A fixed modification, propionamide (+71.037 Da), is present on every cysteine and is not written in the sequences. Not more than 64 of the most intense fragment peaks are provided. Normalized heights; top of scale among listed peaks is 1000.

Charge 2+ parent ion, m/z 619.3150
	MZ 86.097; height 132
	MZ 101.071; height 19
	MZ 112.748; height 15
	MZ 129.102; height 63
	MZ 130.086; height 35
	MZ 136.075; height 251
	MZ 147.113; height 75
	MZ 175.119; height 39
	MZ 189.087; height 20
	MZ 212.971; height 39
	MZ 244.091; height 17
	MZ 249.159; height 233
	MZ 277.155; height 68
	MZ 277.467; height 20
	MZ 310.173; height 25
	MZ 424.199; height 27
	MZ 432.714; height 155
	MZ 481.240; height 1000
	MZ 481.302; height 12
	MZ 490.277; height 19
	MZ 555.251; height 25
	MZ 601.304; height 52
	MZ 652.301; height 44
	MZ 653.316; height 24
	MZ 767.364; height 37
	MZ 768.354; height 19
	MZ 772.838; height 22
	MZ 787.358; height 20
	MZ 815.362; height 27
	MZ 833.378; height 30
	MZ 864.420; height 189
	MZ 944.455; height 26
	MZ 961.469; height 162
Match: LYPPNSQQYK
Confidence: 99%
PTMs: none | Chemical formula: C57H84N14O17 | Backbone bonds with an ion: 6 of 9 | From protein: Elongator complex protein 1 (ELP1, E1BBQ3) | Protein positions: 977-986 | Species: Bos taurus
Explained peaks:
	MZ 86.097; height 132; ion imm(L/I)
	MZ 101.071; height 19; ion imm(Q)
	MZ 112.748; height 15; ion none
	MZ 129.102; height 63; ion y1-H2O
	MZ 130.086; height 35; ion y1-NH3
	MZ 136.075; height 251; ion imm(Y)
	MZ 147.113; height 75; ion y1
	MZ 175.119; height 39; ion none
	MZ 189.087; height 20; ion none
	MZ 212.971; height 39; ion none
	MZ 244.091; height 17; ion none
	MZ 249.159; height 233; ion a2
	MZ 277.155; height 68; ion b2
	MZ 277.467; height 20; ion none
	MZ 310.173; height 25; ion y2
	MZ 424.199; height 27; ion y7-NH3++
	MZ 432.714; height 155; ion y7++
	MZ 481.240; height 1000; ion y8++
	MZ 481.302; height 12; ion none
	MZ 490.277; height 19; ion none
	MZ 555.251; height 25; ion int. PNSQQ
	MZ 601.304; height 52; ion none
	MZ 652.301; height 44; ion int. PPNSQQ
	MZ 653.316; height 24; ion y5
	MZ 767.364; height 37; ion y6
	MZ 768.354; height 19; ion none
	MZ 772.838; height 22; ion none
	MZ 787.358; height 20; ion none
	MZ 815.362; height 27; ion none
	MZ 833.378; height 30; ion none
	MZ 864.420; height 189; ion y7
	MZ 944.455; height 26; ion y8-NH3
	MZ 961.469; height 162; ion y8

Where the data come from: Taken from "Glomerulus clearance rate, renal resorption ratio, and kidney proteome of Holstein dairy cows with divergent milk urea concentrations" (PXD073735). Sample: Bos taurus. Experimental condition: strain: German Holstein; material: kidney cortex and medulla; medium: total mixed ration, 15% crude protein. Protease used: trypsin. The instrument in this experiment was Q Exactive HF.